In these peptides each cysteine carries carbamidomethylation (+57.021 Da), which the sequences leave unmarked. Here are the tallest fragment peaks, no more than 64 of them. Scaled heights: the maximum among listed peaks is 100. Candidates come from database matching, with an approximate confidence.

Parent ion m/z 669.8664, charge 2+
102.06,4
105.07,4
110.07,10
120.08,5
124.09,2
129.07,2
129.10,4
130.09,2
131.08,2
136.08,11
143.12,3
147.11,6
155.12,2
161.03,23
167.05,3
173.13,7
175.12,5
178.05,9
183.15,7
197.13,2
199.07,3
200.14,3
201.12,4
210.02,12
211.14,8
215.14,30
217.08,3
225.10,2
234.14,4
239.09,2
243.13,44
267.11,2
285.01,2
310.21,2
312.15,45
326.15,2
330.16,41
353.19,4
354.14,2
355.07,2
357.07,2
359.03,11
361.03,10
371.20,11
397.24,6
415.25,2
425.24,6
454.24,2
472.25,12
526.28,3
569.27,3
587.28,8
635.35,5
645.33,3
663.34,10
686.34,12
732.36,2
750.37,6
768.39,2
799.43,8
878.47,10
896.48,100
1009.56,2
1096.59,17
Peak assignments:
- imm E, 102.06
- imm H, 110.07
- y1-H2O, 129.10
- y1-NH3, 130.09
- y1, 147.11
- internal SL-CO, 173.13
- internal LP-CO, 183.15
- internal ES-H2O, 199.07
- internal SL, 201.12
- internal LP, 211.14
- a2, 215.14
- internal ES, 217.08
- internal HS, 225.10
- y2, 234.14
- b2, 243.13
- internal PLV, 310.21
- b3-H2O, 312.15
- internal THS, 326.15
- b3, 330.16
- y3-H2O, 353.19
- internal DTH, 354.14
- y3, 371.20
- y4-H2O, 454.24
- y4, 472.25
- internal PLVDT, 526.28
- y5-H2O, 569.27
- y5, 587.28
- internal PLVDTH, 663.34
- y6, 686.34
- y7, 799.43
- y8-H2O, 878.47
- y8, 896.48
- y9, 1009.56
- y10, 1096.59
Plausible peptides:
1. LESLPLVDTHSK, very high
Mods: none | Chemical formula: C59H99N15O20 | Calculated monoisotopic mass: 1337.7191 Da | Error: -0.6 ppm | Matched intensity: 74% | Backbone bonds with an ion: 10 of 11 | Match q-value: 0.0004 | Residues the ladder does not order: L1-E2

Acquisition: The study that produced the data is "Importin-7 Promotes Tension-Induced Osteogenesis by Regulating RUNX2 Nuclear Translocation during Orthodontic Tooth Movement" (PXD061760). Organism(s): Rattus norvegicus. The sample: material: bone marrow mesenchymal stem cells (lysate); pull-down: IgG control; extract: immunoprecipitate. The protease here was trypsin. Source instrument: Q Exactive. Processing: isotope clusters collapsed and converted to charge 1; other peaks left as measured.